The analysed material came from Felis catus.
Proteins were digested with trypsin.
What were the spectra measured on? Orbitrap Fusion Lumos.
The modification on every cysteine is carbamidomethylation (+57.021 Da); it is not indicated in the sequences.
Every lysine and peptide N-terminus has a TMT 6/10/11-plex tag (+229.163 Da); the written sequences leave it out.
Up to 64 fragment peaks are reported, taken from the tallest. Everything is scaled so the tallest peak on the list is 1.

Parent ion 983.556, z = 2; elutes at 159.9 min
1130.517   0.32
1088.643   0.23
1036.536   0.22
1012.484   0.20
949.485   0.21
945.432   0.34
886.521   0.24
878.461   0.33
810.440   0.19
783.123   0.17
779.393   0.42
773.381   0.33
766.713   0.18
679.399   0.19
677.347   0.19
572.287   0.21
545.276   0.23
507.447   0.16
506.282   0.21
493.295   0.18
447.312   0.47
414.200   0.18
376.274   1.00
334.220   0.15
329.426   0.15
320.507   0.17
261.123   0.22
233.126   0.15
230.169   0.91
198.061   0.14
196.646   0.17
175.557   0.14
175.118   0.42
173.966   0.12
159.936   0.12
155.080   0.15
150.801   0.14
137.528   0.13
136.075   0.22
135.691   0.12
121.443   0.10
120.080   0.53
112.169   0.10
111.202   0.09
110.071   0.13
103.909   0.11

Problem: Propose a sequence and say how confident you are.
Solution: FECLVASAEQLLK
Estimated confidence: 0.99

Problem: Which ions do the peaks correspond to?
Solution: 376.274 (y1), 230.169 (cleaved tag), 120.080 (F immonium), 779.393 (b4), 878.461 (b5), 1088.643 (y8), 1036.536 (b7), 506.282 (b2), 949.485 (b6)

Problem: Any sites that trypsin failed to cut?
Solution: Count: 0.

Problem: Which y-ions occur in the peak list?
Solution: y1 and y8.

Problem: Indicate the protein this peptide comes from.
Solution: Dipeptidyl aminopeptidase III (P3H1, A0ABI8ASH2), residues 445 to 457.

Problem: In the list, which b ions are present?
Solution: b2, b4, b5, b6 and b7.